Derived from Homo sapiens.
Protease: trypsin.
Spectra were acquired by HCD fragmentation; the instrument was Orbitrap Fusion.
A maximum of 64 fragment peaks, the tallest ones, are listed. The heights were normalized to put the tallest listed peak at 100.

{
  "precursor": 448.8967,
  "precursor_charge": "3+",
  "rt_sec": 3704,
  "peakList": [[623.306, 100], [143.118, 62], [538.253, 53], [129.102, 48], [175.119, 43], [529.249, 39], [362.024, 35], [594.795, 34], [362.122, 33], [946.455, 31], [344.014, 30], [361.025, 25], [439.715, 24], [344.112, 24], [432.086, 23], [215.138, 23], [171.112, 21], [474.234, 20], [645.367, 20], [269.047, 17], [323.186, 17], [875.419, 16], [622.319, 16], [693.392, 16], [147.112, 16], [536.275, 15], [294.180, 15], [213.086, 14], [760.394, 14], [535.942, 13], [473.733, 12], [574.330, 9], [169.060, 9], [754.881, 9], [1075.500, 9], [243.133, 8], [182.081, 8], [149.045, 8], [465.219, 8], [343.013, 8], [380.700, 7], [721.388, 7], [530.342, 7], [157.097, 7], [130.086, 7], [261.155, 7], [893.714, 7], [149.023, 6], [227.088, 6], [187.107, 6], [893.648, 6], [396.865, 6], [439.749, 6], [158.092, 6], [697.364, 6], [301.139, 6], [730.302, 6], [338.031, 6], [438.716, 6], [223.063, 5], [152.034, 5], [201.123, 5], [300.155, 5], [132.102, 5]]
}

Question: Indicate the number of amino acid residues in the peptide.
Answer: It has 12 residues.

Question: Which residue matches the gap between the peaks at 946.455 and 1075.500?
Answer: Gap 129.045: glutamate (E), residue mass 129.043.

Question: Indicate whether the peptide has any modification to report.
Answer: Nope.

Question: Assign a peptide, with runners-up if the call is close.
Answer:
- VGIEADDDRLNK: very high

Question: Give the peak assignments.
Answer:
mz,ion
129.102,a2
130.086,y1-NH3
143.118,GI-CO internal
147.112,y1
157.097,b2
171.112,GI internal
215.138,IE-CO internal
243.133,IE internal
261.155,y2
300.155,GIE internal
323.186,y5++
380.700,y6++
396.865,y10+++
465.219,y8-NH3++
473.733,y8++
529.249,y9-H2O++
530.342,y4
538.253,y9++
594.795,y10++
623.306,y11++
645.367,y5
760.394,y6
875.419,y7
946.455,y8
1075.500,y9